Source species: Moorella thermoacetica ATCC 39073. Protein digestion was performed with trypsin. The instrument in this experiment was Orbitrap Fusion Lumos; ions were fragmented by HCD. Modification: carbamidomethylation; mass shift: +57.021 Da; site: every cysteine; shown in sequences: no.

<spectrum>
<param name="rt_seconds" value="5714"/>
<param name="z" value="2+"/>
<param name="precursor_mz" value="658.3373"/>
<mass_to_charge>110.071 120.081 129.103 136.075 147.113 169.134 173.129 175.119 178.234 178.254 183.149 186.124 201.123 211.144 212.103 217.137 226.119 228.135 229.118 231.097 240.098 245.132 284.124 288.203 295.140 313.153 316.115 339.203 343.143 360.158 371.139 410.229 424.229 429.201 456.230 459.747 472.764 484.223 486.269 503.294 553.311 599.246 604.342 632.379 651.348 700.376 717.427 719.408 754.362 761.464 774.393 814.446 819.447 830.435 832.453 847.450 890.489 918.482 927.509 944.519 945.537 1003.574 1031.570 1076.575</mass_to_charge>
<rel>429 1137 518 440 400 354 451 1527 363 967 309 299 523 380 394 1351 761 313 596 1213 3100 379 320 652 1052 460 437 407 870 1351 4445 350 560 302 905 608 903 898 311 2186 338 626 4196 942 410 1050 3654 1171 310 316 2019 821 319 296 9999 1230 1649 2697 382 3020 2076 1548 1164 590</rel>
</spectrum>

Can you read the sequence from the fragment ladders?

Precursor m/z 658.3373 at 2+ works out to 1314.660 Da neutral mass.

For the y series, read from the C-terminus and start from water plus a proton (19.018):
y1 175.119: +156.101 = R
y2 288.203: +113.084 = L/I
y4 503.294: +215.091 = a mass that would fit N + T, or Q + S
y5 604.342: +101.048 = T
y6 717.427: +113.085 = L/I
y7 832.453: +115.026 = D
y8 945.537: +113.084 = L/I
y9 1076.575: +131.038 = M
From: last y ion; to: whole peptide (MH+); difference: 239.09 = an unread stretch

b series, N-terminal end first, starting from the mass of a proton (1.007):
b ion 240.098: +239.091 = an unread stretch
b ion 371.139: +131.041 = M
b ion 484.223: +113.084 = L/I
b ion 599.246: +115.023 = D

Reading, N- to C-terminus: [239.091]MLDLT[215.091]LR (unresolved stretches are given as masses). L is written for L/I.

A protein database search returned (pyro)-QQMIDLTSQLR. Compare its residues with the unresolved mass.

239.091 = (pyro)-QQ (calculated 239.091)
215.091 = SQ (calculated 215.091)
Its calculated mass is 1314.660 Da, and the precursor gives 1314.660.

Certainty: 0.99
Peak identities: y1 = 175.119, internal-ID-CO = 201.123, a2 = 212.103, internal-MI-CO = 217.137, internal-ID = 229.118, b2 = 240.098, internal-MI = 245.132, y2 = 288.203, a3 = 343.143, internal-MID = 360.158, b3 = 371.139, a4 = 456.230, b4 = 484.223, y4-NH3 = 486.269, y4 = 503.294, b5 = 599.246, y5 = 604.342, y6 = 717.427, y7-H2O = 814.446, y7 = 832.453, y8 = 945.537, y9 = 1076.575
Probably mixed in: LRPGEFFALPQSPQLFK, 3+, precursor 659.03. Ions: y1 = 147.113, b5 = 553.311, y5 = 632.379, b6 = 700.376, y6 = 719.408, b7 = 847.450, b8 = 918.482, y8 = 944.519, b9 = 1031.570